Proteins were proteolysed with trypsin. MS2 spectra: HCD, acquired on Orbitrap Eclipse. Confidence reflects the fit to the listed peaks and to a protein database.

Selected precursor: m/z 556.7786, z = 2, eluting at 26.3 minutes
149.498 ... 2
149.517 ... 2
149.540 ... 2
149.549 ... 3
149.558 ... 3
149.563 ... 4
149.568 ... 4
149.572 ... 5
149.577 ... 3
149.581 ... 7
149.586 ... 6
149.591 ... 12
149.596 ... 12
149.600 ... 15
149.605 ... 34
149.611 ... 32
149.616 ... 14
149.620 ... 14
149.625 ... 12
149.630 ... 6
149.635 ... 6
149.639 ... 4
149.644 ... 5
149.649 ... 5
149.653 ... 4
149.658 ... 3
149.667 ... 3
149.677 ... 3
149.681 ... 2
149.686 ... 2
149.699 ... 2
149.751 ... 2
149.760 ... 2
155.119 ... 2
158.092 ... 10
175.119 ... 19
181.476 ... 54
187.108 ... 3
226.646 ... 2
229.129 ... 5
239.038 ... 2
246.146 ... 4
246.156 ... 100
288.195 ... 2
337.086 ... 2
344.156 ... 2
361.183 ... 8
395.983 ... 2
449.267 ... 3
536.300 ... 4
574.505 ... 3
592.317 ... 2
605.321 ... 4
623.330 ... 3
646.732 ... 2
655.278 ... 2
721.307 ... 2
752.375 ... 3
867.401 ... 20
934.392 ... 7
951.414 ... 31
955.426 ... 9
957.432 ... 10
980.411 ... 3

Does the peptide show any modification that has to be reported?
Yes, report a TMTpro tag on the N-terminus.

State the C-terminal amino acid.
R, arginine.

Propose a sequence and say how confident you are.
[TMTpro]-SGSSEDAR
Probability: 99%

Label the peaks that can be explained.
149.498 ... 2 unknown
149.517 ... 2 unknown
149.540 ... 2 unknown
149.549 ... 3 unknown
149.558 ... 3 unknown
149.563 ... 4 unknown
149.568 ... 4 unknown
149.572 ... 5 unknown
149.577 ... 3 unknown
149.581 ... 7 unknown
149.586 ... 6 unknown
149.591 ... 12 unknown
149.596 ... 12 unknown
149.600 ... 15 unknown
149.605 ... 34 unknown
149.611 ... 32 unknown
149.616 ... 14 unknown
149.620 ... 14 unknown
149.625 ... 12 unknown
149.630 ... 6 unknown
149.635 ... 6 unknown
149.639 ... 4 unknown
149.644 ... 5 unknown
149.649 ... 5 unknown
149.653 ... 4 unknown
149.658 ... 3 unknown
149.667 ... 3 unknown
149.677 ... 3 unknown
149.681 ... 2 unknown
149.686 ... 2 unknown
149.699 ... 2 unknown
149.751 ... 2 unknown
149.760 ... 2 unknown
155.119 ... 2 unknown
158.092 ... 10 y1-NH3
175.119 ... 19 y1
181.476 ... 54 unknown
187.108 ... 3 unknown
226.646 ... 2 unknown
229.129 ... 5 y2-NH3
239.038 ... 2 unknown
246.146 ... 4 unknown
246.156 ... 100 y2
288.195 ... 2 unknown
337.086 ... 2 unknown
344.156 ... 2 y3-NH3
361.183 ... 8 y3
395.983 ... 2 unknown
449.267 ... 3 b2
536.300 ... 4 b3
574.505 ... 3 unknown
592.317 ... 2 unknown
605.321 ... 4 b4-H2O
623.330 ... 3 b4
646.732 ... 2 unknown
655.278 ... 2 unknown
721.307 ... 2 y7
752.375 ... 3 b5
867.401 ... 20 b6
934.392 ... 7 unknown
951.414 ... 31 unknown
955.426 ... 9 unknown
957.432 ... 10 unknown
980.411 ... 3 unknown